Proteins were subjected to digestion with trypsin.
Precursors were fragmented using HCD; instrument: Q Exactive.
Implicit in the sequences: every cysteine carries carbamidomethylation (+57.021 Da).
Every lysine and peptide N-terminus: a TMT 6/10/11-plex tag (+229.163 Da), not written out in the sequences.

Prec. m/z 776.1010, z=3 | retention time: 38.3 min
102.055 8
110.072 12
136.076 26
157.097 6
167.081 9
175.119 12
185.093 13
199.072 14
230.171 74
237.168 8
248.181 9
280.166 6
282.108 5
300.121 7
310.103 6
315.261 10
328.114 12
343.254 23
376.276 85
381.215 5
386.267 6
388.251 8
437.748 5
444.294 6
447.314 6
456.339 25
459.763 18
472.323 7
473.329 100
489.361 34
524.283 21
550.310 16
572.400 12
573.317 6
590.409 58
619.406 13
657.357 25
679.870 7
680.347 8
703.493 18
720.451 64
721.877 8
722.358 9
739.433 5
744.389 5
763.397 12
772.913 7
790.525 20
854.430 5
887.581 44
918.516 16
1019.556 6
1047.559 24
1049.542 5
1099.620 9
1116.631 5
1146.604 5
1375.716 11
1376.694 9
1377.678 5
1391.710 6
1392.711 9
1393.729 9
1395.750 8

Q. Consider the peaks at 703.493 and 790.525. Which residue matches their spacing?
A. Between the peaks lies a gap of 87.032, matching serine (S), for which the residue mass is 87.032.

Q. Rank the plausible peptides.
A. ILYM[+15.9949]TDEVNDPSLTIK 90%

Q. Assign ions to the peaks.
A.
y1	376.276
tag ion	230.171
y3	590.409
y6	887.581
y2	489.361
immonium Y	136.076
b2	456.339
b7-CH4SO	1047.559
b1	343.254
y5	790.525
y4	703.493
b6-CH4SO	918.516
y8-NH3²⁺	550.310
b3	619.406
y3-H2O	572.400
a1	315.261
y8-NH3	1099.620
immonium E	102.055
y11-NH3²⁺	721.877
int(DPS)	300.121
y6²⁺	444.294
int(DPS-H2O)	282.108
y13²⁺	854.430

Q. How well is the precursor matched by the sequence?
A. The calculated m/z equals 776.0921; accordingly, the error equals +11.5 ppm.

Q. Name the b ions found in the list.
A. b1, b2 and b3.